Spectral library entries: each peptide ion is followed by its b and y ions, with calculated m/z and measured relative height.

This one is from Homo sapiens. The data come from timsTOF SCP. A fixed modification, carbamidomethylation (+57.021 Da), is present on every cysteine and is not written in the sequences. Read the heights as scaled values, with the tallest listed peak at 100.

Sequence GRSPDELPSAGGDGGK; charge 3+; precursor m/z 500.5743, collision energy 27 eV
301.1619	31	b3
373.1774	100	y9²⁺
378.1878	41	b7²⁺
429.7194	37	y10²⁺
433.2041	14	y5
490.2256	24	y6
513.2416	41	b5
561.2627	61	y7
642.2842	49	b6
648.2947	25	y8
745.3475	53	y9
755.3682	33	b7
939.4531	45	b9

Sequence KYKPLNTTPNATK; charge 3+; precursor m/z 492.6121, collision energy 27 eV
248.1605	34	y2
265.6503	77	y5²⁺
292.1656	59	b2
316.1741	56	y6²⁺
319.1976	48	y3
420.2605	58	b3
423.2476	59	b7²⁺
433.2405	52	y4
473.7715	30	b8²⁺
528.7878	49	y10²⁺
530.2933	100	y5
592.8353	72	y11²⁺
614.8379	60	b11²⁺
630.3973	74	b5
631.3409	59	y6
665.3617	52	b12²⁺
674.3670	60	y12²⁺
732.3887	60	y7
846.4316	77	y8
1056.5684	71	y10

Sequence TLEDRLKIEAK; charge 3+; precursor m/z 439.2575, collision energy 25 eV
215.1390	34	b2
344.1816	38	b3
347.1925	32	y3
428.7480	47	b7²⁺
429.2820	34	y7²⁺
460.2766	24	y4
486.7955	40	y8²⁺
549.8113	7	b9²⁺
551.3168	61	y9²⁺
588.3715	17	y5
607.8588	100	y10²⁺
615.3097	40	b5
856.4887	14	b7

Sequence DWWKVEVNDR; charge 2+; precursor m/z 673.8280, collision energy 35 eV
302.1135	38	b2
404.1888	68	y3
488.1928	39	b3
503.2572	56	y4
616.2878	40	b4
632.2998	100	y5
731.3682	38	y6
859.4632	31	y7

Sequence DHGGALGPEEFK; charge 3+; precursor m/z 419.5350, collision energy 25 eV
253.0931	100	b2
294.1812	48	y2
310.1146	48	b3
325.1632	68	y5²⁺
367.1360	38	b4
423.2238	66	y3
438.1732	87	b5
551.2573	43	b6
552.2664	44	y4
608.2787	35	b7
649.3192	52	y5
706.3406	28	y6
819.4247	40	y7

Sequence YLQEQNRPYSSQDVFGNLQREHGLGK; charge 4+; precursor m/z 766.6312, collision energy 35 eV
277.1547	49	b2
405.2133	100	b3
511.2987	55	y5
534.2559	53	b4
662.3144	58	b5
678.3625	72	y12²⁺
727.8968	91	y13²⁺
785.4102	83	y14²⁺
849.4395	84	y15²⁺

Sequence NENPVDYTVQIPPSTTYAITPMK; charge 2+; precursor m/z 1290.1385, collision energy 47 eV
476.2537	67	y4
669.2839	100	b6
823.4382	72	y7
832.3472	90	b7
1273.6060	24	b11
1306.6711	78	y12

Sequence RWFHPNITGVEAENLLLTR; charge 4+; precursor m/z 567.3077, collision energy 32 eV
389.2507	100	y3
419.7090	68	b6²⁺
476.2510	40	b7²⁺
502.3347	40	y4
555.2856	48	b9²⁺
604.8198	45	b10²⁺
615.4188	28	y5
627.3150	50	b4
669.3411	70	b11²⁺
729.4617	81	y6
769.3810	48	b13²⁺
858.5043	28	y7
929.5414	30	y8

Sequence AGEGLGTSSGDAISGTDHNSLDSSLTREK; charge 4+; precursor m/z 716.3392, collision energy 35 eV
428.2140	91	b5
533.3042	43	y4
586.2831	68	b7
625.3228	44	y11²⁺
820.4523	62	y7
830.4003	100	y15²⁺
873.9163	96	y16²⁺
907.8930	76	b20²⁺
930.4583	69	y17²⁺
932.3956	43	b11
1095.5171	48	y21²⁺

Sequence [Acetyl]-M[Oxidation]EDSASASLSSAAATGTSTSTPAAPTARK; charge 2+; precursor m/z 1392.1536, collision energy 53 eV
521.1548	21	b4
572.3515	71	y5
592.1919	64	b5
750.2610	39	b7
811.4785	100	y8
837.2931	6	b8
999.5582	49	y10
1187.6378	39	y12
1345.7070	42	y14
1446.7548	54	y15